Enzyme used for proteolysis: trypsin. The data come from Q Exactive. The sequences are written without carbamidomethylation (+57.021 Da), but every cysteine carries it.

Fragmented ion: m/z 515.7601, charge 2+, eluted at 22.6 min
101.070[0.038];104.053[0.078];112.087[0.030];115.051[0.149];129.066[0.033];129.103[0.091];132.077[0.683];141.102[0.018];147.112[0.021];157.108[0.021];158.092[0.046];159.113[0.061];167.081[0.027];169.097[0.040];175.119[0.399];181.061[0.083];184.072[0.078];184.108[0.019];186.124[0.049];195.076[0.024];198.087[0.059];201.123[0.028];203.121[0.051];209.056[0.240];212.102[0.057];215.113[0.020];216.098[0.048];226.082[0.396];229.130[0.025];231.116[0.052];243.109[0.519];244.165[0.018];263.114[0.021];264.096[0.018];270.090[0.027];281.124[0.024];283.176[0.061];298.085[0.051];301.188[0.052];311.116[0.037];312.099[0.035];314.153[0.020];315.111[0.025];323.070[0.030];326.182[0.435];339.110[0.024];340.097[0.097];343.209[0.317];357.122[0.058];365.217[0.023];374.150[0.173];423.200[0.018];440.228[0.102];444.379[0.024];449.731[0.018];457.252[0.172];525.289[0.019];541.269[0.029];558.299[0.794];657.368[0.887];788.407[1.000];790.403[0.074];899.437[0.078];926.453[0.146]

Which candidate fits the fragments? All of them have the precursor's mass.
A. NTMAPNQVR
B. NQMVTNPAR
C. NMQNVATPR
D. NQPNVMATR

Best fit: B
b and y ions matched in the spectrum: 2 for A, 9 for B, 3 for C and 3 for D.

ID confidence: 99%
Assigned peaks: [(101.070, "imm(Q)"), (104.053, "imm(M)"), (112.087, "imm(R-NH3)"), (141.102, "internal-PA-CO"), (157.108, "y1-H2O+"), (158.092, "y1-NH3+"), (169.097, "internal-PA"), (175.119, "y1+"), (184.108, "internal-NP-CO"), (198.087, "internal-TN-H2O"), (201.123, "internal-VT"), (203.121, "internal-MV-CO"), (212.102, "internal-NP"), (215.113, "a2+"), (216.098, "internal-TN"), (226.082, "b2-NH3+"), (229.130, "y4++"), (231.116, "internal-MV"), (243.109, "b2+"), (326.182, "y3-NH3+"), (343.209, "y3+"), (357.122, "b3-NH3+"), (374.150, "b3+"), (440.228, "y4-NH3+"), (449.731, "y8-H2O++"), (457.252, "y4+"), (541.269, "y5-NH3+"), (558.299, "y5+"), (657.368, "y6+"), (788.407, "y7+"), (899.437, "y8-NH3+")]